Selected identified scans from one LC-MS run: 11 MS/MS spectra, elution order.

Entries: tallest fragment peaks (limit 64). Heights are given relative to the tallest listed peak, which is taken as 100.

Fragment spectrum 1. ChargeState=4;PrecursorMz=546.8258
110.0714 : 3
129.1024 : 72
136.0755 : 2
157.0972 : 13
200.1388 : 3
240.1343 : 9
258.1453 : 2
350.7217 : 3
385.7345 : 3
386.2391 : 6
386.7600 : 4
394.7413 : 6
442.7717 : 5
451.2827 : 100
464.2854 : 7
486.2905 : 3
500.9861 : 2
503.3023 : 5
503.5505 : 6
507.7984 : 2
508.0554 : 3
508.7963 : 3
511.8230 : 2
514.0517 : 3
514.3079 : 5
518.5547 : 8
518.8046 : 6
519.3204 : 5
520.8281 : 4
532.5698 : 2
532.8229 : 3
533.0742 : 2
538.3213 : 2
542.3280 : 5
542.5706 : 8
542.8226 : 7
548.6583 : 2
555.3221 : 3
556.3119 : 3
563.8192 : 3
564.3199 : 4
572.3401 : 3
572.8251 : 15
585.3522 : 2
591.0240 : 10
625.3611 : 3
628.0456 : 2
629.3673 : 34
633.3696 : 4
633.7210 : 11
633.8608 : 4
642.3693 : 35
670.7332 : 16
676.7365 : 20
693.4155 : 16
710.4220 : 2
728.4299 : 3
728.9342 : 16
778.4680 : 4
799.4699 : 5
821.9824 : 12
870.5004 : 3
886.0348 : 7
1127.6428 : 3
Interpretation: GVEKKSVAKLQDERTVRKI (99%)
Chemical formula: C94H170N30O29
Bond coverage: 13 of 18
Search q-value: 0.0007
Identified fragments: 129.1024 [a2]; 157.0972 [b2]; 200.1388 [y3-NH3^2+]; 258.1453 [a3]; 386.2391 [internal EKK]; 386.7600 [y6^2+]; 442.7717 [y7-NH3^2+]; 451.2827 [y7^2+]; 464.2854 [b9^2+]; 486.2905 [y12^3+]; 508.7963 [y8^2+]; 511.8230 [b10-H2O^2+]; 520.8281 [b10^2+]; 532.5698 [y18^4+]; 532.8229 [y18^4+ 13C]; 533.0742 [y18^4+ 13C2]; 542.3280 [b5]; 542.5706 [prec-NH3^4+]; 542.8226 [prec-NH3^4+ 13C]; 563.8192 [y9-H2O^2+]; 572.8251 [y9^2+]; 591.0240 [y15^3+]; 629.3673 [b6]; 633.3696 [b12-H2O^2+]; 633.7210 [y16^3+]; 633.8608 [b12-NH3^2+]; 642.3693 [b12^2+]; 676.7365 [y17^3+]; 693.4155 [y11^2+]; 710.4220 [b7-H2O]; 728.4299 [b7]; 728.9342 [y12^2+]; 778.4680 [y13^2+]; 799.4699 [b8]; 821.9824 [y14^2+]; 886.0348 [y15^2+]

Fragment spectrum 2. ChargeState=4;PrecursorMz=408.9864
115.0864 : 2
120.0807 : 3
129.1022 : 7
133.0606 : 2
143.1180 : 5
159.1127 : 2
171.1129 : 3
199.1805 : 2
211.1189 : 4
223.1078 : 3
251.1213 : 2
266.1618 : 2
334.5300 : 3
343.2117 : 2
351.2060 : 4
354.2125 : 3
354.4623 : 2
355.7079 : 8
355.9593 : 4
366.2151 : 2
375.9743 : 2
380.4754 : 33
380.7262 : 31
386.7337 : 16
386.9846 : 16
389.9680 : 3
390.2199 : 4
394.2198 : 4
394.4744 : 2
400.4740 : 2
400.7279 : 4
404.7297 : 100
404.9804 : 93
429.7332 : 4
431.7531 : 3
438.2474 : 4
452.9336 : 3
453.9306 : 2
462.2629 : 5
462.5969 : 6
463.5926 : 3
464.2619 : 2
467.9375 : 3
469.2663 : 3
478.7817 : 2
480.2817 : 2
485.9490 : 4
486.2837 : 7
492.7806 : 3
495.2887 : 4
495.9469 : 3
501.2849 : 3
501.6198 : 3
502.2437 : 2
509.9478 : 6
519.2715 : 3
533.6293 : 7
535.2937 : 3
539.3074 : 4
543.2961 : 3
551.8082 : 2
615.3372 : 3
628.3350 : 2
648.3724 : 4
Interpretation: ARFRNISRIMRVN (99%)
Chemical formula: C69H121N27O17S
Bond coverage: 7 of 12
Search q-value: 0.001
Source protein: Proteasome subunit beta type-4 (PSMB4, P28070)
Identified fragments: 120.0807 [imm. F]; 133.0606 [y1]; 211.1189 [b2-NH3]; 266.1618 [b4^2+]; 334.5300 [b8^3+]; 404.7297 [prec-NH3^4+]; 404.9804 [prec-NH3^4+ 13C]; 429.7332 [y7-NH3^2+]; 438.2474 [y7^2+]; 467.9375 [b11^3+]; 469.2663 [y11^3+]; 492.7806 [b8-NH3^2+]; 501.2849 [b8^2+]; 502.2437 [y4-NH3]; 519.2715 [y4]; 543.2961 [y9-NH3^2+]; 551.8082 [y9^2+]; 628.3350 [b5-NH3]

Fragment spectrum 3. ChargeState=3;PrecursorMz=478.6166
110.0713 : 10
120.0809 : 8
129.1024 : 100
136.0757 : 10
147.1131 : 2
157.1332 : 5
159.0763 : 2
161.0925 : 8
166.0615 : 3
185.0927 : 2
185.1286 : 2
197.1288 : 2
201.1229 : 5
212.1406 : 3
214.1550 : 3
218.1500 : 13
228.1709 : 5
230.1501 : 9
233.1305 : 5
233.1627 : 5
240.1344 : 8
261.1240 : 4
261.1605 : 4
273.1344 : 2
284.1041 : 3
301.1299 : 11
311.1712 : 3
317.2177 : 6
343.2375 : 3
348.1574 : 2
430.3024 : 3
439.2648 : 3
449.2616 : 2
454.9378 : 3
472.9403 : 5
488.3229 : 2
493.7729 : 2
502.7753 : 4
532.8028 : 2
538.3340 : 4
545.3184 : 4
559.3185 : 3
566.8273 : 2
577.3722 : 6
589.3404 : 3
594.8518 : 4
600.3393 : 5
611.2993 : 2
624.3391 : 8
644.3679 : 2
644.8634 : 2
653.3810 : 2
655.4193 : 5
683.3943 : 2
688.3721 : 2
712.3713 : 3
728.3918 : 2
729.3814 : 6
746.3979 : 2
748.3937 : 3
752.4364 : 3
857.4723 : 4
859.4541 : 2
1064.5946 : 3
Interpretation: KQLTEEKFIVKA (99%)
Chemical formula: C66H112N16O19
Bond coverage: 9 of 11
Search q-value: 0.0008
Source protein: 26S proteasome regulatory subunit 10B (PSMC6, P62333)
Identified fragments: 120.0809 [b2-H2O^2+]; 201.1229 [y2-NH3]; 218.1500 [y2]; 240.1344 [b2-NH3]; 317.2177 [y3]; 430.3024 [y4]; 472.9403 [prec-NH3^3+]; 488.3229 [internal KFIV]; 493.7729 [b8-H2O^2+]; 502.7753 [b8^2+]; 532.8028 [y9^2+]; 559.3185 [b9^2+]; 577.3722 [y5]; 589.3404 [y10^2+]; 600.3393 [b5]; 644.3679 [y11-H2O^2+]; 644.8634 [y11-NH3^2+]; 653.3810 [y11^2+]; 729.3814 [b6]; 857.4723 [b7]; 1064.5946 [y9]

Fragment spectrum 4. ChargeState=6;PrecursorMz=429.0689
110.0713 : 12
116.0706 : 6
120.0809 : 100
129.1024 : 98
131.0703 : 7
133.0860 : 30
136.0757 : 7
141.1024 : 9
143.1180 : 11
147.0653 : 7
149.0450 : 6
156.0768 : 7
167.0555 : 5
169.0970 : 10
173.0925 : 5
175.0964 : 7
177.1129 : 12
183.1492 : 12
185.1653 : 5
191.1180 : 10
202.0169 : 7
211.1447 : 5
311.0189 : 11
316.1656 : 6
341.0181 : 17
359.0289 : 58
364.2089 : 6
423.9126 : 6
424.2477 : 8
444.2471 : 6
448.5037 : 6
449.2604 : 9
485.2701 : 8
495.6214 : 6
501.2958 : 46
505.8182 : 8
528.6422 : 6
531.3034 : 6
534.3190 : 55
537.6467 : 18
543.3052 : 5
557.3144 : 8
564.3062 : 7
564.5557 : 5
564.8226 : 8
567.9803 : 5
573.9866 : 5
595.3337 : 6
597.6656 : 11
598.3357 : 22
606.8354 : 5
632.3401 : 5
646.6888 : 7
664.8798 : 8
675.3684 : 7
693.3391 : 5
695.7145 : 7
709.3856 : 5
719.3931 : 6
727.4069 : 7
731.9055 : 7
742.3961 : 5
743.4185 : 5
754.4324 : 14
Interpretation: TSKPAFFAEKLHQAMKGVGTRHK (90%)
Chemical formula: C115H185N35O30S
Bond coverage: 10 of 22
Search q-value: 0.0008
Source protein: Annexin A1 (ANXA1, P04083)
Identified fragments: 110.0713 [imm. H]; 120.0809 [imm. F]; 129.1024 [y1-H2O]; 316.1656 [internal PAF]; 485.2701 [b5]; 573.9866 [y15^3+]; 597.6656 [y16^3+]; 598.3357 [y5]; 606.8354 [y11^2+]; 632.3401 [b6]; 646.6888 [y17^3+]; 675.3684 [y12^2+]; 695.7145 [y18^3+]; 719.3931 [y19^3+]; 731.9055 [y13^2+]; 754.4324 [y7]

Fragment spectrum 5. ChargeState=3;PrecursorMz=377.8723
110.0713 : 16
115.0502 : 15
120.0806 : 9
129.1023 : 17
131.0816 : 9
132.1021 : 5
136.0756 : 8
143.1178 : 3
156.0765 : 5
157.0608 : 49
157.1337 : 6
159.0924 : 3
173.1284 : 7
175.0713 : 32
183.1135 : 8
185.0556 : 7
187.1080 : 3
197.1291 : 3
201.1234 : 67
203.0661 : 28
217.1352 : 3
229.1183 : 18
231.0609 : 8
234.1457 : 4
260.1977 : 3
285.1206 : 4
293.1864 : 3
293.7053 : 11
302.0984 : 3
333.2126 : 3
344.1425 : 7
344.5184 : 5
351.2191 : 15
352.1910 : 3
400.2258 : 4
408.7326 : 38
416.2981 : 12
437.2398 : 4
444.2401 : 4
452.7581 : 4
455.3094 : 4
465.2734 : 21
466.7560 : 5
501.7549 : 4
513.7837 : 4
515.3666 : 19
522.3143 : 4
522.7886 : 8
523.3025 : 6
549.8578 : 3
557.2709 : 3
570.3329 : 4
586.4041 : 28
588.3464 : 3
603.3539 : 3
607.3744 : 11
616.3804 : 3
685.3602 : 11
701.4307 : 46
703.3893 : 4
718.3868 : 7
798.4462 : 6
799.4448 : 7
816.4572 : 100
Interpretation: SDIDDAVRKL (99%)
Chemical formula: C47H82N14O18
Bond coverage: 9 of 9
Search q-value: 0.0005
Source protein: Activated RNA polymerase II transcriptional coactivator p15 (SUB1, P53999)
Identified fragments: 132.1021 [y1]; 175.0713 [a2]; 185.0556 [b2-H2O]; 201.1234 [internal DI-CO]; 203.0661 [b2]; 229.1183 [internal DI]; 231.0609 [internal DD]; 260.1977 [y2]; 293.7053 [y5^2+]; 302.0984 [internal DDA]; 344.1425 [internal DID]; 351.2191 [y6^2+]; 408.7326 [y7^2+]; 416.2981 [y3]; 455.3094 [internal AVRK]; 465.2734 [y8^2+]; 513.7837 [y9-H2O^2+]; 515.3666 [y4]; 522.7886 [y9^2+]; 586.4041 [y5]; 701.4307 [y6]; 798.4462 [y7-H2O]; 799.4448 [y7-H2O 13C]; 816.4572 [y7]

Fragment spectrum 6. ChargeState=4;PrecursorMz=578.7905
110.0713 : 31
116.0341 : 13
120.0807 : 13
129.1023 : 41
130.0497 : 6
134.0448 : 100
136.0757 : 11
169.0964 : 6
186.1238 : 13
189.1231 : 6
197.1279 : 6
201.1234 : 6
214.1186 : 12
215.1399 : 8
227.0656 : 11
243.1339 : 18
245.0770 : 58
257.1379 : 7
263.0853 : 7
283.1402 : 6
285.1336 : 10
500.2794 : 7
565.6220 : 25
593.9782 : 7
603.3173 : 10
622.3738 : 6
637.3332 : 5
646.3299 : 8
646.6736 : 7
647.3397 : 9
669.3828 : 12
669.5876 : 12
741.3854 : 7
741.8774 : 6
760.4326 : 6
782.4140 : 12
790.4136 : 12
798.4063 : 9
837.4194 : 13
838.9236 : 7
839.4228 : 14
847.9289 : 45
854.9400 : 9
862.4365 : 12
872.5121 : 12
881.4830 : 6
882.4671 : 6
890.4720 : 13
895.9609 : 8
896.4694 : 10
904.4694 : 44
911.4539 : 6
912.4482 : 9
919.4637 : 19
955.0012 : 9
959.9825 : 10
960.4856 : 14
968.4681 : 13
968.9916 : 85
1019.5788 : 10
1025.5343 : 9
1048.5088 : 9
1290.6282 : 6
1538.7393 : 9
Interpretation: VNGKTFLEKRYNEDLELED (99%)
Chemical formula: C101H158N26O36
Bond coverage: 9 of 18
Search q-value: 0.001
Source protein: Proteasome subunit alpha type-2 (PSMA2, P25787)
Identified fragments: 116.0341 [y1-H2O]; 120.0807 [imm. F]; 134.0448 [y1]; 136.0757 [imm. Y]; 186.1238 [a2]; 214.1186 [b2]; 215.1399 [internal LE-CO]; 243.1339 [internal LE]; 245.0770 [y2-H2O]; 263.0853 [y2]; 500.2794 [b5]; 565.6220 [b14^3+]; 603.3173 [b15^3+]; 646.3299 [b16^3+]; 760.4326 [b7]; 790.4136 [b13^2+]; 838.9236 [b14-H2O^2+]; 839.4228 [b14-NH3^2+]; 847.9289 [b14^2+]; 895.9609 [b15-NH3^2+]; 896.4694 [b15-NH3^2+ 13C]; 904.4694 [b15^2+]; 959.9825 [b16-H2O^2+]; 960.4856 [b16-NH3^2+]; 968.9916 [b16^2+]; 1025.5343 [b17^2+]

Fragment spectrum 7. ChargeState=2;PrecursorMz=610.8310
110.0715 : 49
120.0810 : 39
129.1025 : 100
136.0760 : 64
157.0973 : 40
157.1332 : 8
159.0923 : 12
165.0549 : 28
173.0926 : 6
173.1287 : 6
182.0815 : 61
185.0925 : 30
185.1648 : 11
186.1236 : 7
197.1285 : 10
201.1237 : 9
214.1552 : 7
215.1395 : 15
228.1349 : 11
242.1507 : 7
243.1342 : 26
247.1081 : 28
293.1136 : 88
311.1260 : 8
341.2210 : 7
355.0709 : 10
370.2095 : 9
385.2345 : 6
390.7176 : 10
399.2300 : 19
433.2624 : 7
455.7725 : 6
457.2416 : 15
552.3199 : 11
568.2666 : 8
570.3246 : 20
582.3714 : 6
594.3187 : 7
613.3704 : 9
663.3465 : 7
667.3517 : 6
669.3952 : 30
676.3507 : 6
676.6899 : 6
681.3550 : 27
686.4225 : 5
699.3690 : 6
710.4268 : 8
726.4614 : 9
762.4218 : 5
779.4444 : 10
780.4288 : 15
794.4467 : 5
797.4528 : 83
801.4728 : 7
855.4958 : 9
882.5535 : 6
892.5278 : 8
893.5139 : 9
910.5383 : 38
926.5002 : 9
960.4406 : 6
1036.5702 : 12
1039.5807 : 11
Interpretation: SPSGKLVQIEY (99%)
Chemical formula: C55H89N13O18
Bond coverage: 7 of 10
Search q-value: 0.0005
Source protein: Proteasome subunit alpha type-2 (PSMA2, P25787)
Identified fragments: 136.0760 [imm. Y]; 157.0973 [a2]; 182.0815 [y1]; 185.0925 [b2]; 186.1236 [internal GK]; 214.1552 [internal QI-CO]; 215.1395 [internal IE-CO]; 228.1349 [internal VQ]; 242.1507 [internal QI]; 243.1342 [internal IE]; 293.1136 [y2-H2O]; 311.1260 [y2]; 341.2210 [internal LVQ]; 370.2095 [internal PSGK]; 390.7176 [b8-NH3^2+]; 399.2300 [b8^2+]; 455.7725 [b9^2+]; 457.2416 [b5]; 552.3199 [b6-H2O]; 570.3246 [b6]; 669.3952 [b7]; 779.4444 [b8-H2O]; 780.4288 [b8-NH3]; 797.4528 [b8]; 893.5139 [b9-NH3]; 910.5383 [b9]; 1036.5702 [y9]; 1039.5807 [b10]

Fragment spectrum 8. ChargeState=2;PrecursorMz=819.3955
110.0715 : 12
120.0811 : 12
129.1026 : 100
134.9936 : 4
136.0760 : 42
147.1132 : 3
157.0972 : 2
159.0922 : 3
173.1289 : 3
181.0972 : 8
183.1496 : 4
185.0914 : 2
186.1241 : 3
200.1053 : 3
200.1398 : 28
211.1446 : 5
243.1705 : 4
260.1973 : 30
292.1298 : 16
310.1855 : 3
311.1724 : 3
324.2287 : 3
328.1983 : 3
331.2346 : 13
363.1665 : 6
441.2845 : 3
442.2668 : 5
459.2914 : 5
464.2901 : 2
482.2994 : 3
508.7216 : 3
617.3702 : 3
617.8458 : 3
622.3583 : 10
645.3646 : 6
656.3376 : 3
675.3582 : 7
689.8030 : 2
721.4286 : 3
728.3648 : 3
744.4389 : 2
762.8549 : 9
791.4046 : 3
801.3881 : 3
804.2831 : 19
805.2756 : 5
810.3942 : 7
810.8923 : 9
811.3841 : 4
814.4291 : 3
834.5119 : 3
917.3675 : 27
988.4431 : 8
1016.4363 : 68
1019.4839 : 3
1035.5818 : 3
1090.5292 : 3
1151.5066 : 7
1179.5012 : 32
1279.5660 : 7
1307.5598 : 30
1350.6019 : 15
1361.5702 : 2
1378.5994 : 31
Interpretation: (ac)-MDDREDLVYQAKL (99%)
Chemical formula: C70H112N18O25S
Bond coverage: 8 of 12
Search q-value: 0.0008
Source protein: 14-3-3 protein epsilon (YWHAE, P62258)
Identified fragments: 136.0760 [imm. Y]; 200.1053 [internal QA]; 200.1398 [internal AK]; 243.1705 [y2-NH3]; 260.1973 [y2]; 292.1298 [internal YQ]; 328.1983 [internal QAK]; 331.2346 [y3]; 363.1665 [internal YQA]; 441.2845 [y4-H2O]; 442.2668 [y4-NH3]; 459.2914 [y4]; 508.7216 [b8^2+]; 617.8458 [y10^2+]; 622.3583 [y5]; 675.3582 [y11^2+]; 689.8030 [b11^2+]; 721.4286 [y6]; 804.2831 [b6]; 810.3942 [prec-H2O^2+]; 810.8923 [prec-NH3^2+]; 834.5119 [y7]; 917.3675 [b7]; 988.4431 [a8]; 1016.4363 [b8]; 1151.5066 [a9]; 1179.5012 [b9]; 1279.5660 [a10]; 1307.5598 [b10]; 1350.6019 [a11]; 1361.5702 [b11-NH3]; 1378.5994 [b11]

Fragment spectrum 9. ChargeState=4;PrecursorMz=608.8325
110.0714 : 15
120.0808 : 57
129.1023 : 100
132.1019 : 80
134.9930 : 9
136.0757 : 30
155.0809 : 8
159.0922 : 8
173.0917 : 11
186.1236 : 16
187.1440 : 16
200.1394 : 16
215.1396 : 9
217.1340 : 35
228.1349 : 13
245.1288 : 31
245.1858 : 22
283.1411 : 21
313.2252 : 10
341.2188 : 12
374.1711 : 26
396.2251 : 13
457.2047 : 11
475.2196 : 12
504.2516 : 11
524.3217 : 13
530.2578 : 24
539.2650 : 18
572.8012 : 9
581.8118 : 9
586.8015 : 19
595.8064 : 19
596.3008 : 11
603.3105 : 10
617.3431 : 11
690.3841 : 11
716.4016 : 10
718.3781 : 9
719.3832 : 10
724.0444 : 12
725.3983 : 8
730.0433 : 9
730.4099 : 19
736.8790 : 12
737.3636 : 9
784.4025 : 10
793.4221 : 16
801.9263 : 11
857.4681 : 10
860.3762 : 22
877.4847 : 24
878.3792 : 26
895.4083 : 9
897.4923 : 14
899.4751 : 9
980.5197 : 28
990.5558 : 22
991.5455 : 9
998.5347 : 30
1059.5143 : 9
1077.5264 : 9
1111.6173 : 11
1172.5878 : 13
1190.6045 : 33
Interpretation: EAGKDDYVKALPGQLKPFETLL (90%)
Chemical formula: C112H178N26O34
Bond coverage: 8 of 21
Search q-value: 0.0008
Source protein: Glutathione S-transferase P (GSTP1, P09211)
Identified fragments: 120.0808 [imm. F]; 132.1019 [y1]; 136.0757 [imm. Y]; 155.0809 [internal PG]; 173.0917 [a2]; 186.1236 [internal GK]; 187.1440 [internal TL-CO]; 200.1394 [internal KA]; 215.1396 [internal TL]; 217.1340 [internal PF-CO]; 245.1288 [internal PF]; 245.1858 [y2]; 283.1411 [internal PGQ]; 313.2252 [internal KAL]; 374.1711 [internal PFE]; 396.2251 [internal LPGQ]; 475.2196 [internal PFET]; 524.3217 [internal PGQLK]; 530.2578 [b10-H2O^2+]; 539.2650 [b10^2+]; 586.8015 [b11-H2O^2+]; 595.8064 [b11^2+]; 719.3832 [y6]; 730.0433 [b20^3+]; 736.8790 [b14^2+]; 784.4025 [b15-H2O^2+]; 793.4221 [b15^2+]; 857.4681 [b16^2+]; 860.3762 [b8-H2O]; 878.3792 [b8]; 897.4923 [b17-NH3^2+]; 1059.5143 [b10-H2O]; 1077.5264 [b10]; 1172.5878 [b11-H2O]; 1190.6045 [b11]

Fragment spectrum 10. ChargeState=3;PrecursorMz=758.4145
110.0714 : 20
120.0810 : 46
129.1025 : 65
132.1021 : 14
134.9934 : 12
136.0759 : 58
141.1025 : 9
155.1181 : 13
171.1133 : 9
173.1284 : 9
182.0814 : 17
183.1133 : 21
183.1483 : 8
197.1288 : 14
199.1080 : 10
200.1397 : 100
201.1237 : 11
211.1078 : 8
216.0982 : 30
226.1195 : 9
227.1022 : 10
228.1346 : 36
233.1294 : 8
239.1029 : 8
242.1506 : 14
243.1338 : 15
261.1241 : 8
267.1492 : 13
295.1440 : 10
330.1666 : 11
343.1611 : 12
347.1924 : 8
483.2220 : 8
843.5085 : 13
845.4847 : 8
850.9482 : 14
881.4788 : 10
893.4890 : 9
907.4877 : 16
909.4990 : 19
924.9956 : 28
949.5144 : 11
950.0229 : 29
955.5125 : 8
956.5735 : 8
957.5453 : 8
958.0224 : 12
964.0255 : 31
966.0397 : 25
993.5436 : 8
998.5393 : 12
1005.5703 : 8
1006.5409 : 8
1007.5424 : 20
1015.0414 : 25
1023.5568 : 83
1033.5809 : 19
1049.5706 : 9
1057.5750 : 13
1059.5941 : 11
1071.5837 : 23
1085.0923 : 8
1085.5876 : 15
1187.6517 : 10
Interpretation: NLDIERPTYTNLNRLISQI (99%)
Chemical formula: C99H165N29O32
Bond coverage: 9 of 18
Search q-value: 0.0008
Identified fragments: 132.1021 [y1]; 136.0759 [imm. Y]; 171.1133 [internal PT-CO]; 173.1284 [internal IS-CO]; 183.1133 [internal IS-H2O]; 199.1080 [internal PT]; 200.1397 [a2]; 201.1237 [internal IS]; 211.1078 [b2-NH3]; 216.0982 [internal TN]; 228.1346 [b2]; 242.1506 [y2-H2O]; 243.1338 [y2-NH3]; 330.1666 [y3-NH3]; 343.1611 [b3]; 347.1924 [y3]; 843.5085 [y7]; 850.9482 [b14^2+]; 907.4877 [b15^2+]; 909.4990 [y15^2+]; 955.5125 [b16-NH3^2+]; 964.0255 [b16^2+]; 966.0397 [y16^2+]; 998.5393 [b17-H2O^2+]; 1007.5424 [b17^2+]; 1015.0414 [y17-NH3^2+]; 1023.5568 [y17^2+]; 1071.5837 [b18^2+]

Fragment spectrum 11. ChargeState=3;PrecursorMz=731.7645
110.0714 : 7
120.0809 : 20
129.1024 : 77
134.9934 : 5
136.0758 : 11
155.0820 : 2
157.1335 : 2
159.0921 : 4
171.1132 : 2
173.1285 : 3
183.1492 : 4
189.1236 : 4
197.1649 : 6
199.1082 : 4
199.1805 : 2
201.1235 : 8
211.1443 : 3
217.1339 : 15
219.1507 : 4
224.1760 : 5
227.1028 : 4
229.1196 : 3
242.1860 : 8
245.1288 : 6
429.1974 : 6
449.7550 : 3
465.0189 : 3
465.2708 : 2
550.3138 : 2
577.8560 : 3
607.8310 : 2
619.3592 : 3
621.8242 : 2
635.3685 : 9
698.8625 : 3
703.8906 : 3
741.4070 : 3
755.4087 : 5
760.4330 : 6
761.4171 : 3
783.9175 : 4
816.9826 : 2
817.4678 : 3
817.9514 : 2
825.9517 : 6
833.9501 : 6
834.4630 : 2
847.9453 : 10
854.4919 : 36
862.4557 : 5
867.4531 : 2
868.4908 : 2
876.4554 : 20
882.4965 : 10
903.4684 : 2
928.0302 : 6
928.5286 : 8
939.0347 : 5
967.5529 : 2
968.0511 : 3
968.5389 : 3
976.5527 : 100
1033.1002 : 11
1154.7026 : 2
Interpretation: KLPFPIIDDRNRELAILLG (90%)
Chemical formula: C101H169N27O27
Bond coverage: 7 of 18
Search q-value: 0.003
Source protein: Peroxiredoxin-6 (PRDX6, P30041)
Identified fragments: 120.0809 [imm. F]; 171.1132 [y2-H2O]; 183.1492 [internal LP-CO]; 189.1236 [y2]; 201.1235 [internal ID-CO]; 211.1443 [internal LP]; 217.1339 [internal PF-CO]; 224.1760 [b2-H2O]; 229.1196 [internal ID]; 242.1860 [b2]; 245.1288 [internal PF]; 577.8560 [y10^2+]; 635.3685 [y11^2+]; 854.4919 [b14^2+]; 928.0302 [y16^2+]; 928.5286 [y16^2+ 13C]; 967.5529 [y17-H2O^2+]; 968.0511 [y17-NH3^2+]; 976.5527 [y17^2+]; 1033.1002 [y18^2+]; 1154.7026 [y10]

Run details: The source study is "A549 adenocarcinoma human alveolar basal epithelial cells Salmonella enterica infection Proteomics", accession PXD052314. Species in the dataset: Escherichia coli and Homo sapiens. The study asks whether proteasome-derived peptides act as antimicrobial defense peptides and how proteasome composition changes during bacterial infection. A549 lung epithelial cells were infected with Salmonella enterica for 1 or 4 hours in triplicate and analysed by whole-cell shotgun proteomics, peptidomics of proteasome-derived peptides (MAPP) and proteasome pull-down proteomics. A549 cells infected with Salmonella enterica; MAPP proteasome-peptide isolation, proteasome pull-down and whole-cell extract; trypsin digestion for shotgun; label-free LC-MS/MS on Orbitrap Exploris 480. Experimental condition: strain: A549; material: cells. The workflow contained no protease digestion step. Mass spectrometer: Orbitrap Exploris 480. Fragmentation method: HCD.